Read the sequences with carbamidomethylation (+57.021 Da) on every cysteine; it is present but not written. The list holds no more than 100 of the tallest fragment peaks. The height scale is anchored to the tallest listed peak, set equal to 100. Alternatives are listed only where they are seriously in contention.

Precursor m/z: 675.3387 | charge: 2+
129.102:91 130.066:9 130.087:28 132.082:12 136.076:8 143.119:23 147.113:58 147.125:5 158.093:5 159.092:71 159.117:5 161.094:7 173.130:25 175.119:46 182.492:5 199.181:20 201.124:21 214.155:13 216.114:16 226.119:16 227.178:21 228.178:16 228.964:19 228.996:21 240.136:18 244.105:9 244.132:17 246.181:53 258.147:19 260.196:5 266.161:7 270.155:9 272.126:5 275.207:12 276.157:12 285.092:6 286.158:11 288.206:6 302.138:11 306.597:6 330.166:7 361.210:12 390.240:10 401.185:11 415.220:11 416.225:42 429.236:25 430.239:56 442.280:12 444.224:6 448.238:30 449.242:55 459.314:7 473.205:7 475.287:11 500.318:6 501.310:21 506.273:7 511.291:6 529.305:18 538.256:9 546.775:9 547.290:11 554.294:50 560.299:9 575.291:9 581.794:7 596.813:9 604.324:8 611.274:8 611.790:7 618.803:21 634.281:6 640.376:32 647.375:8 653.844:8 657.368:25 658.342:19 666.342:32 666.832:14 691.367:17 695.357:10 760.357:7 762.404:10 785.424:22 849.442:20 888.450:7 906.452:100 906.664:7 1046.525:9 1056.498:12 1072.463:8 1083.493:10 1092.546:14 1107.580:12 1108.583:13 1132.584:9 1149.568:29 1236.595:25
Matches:
1) ISGWGSASEAKEK, 99%
Modifications: none | Calculated monoisotopic mass: 1348.6623 Da | Mass error: +0.4 ppm | Explained intensity: 42% | Cleavages seen: 11 of 12 | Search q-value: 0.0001 | Neutral mass: 1348.663 Da
What each peak is:
* 129.102 = y1-H2O
* 130.087 = y1-NH3
* 147.113 = y1
* 159.092 = immonium W
* 173.130 = a2
* 201.124 = b2
* 240.136 = b3-H2O
* 258.147 = b3
* 276.157 = y2
* 416.225 = y8-H2O²⁺
* 444.224 = b4
* 475.287 = y4
* 538.256 = y10-NH3²⁺
* 546.775 = y10²⁺
* 575.291 = y11²⁺
* 604.324 = y5
* 618.803 = y12²⁺
* 666.342 = prec-H2O²⁺
* 666.832 = prec-NH3²⁺
* 691.367 = y6
* 762.404 = y7
* 849.442 = y8
* 888.450 = y9-H2O
* 906.452 = y9
* 1056.498 = b11-H2O
* 1092.546 = y10
* 1149.568 = y11
* 1236.595 = y12

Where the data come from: Sample details: organism: Metallosphaera javensis; material: whole cells; treatment: none (host monoculture). Proteolysis: trypsin. The fragmentation method was HCD, and the measurements were made on Orbitrap Exploris 480.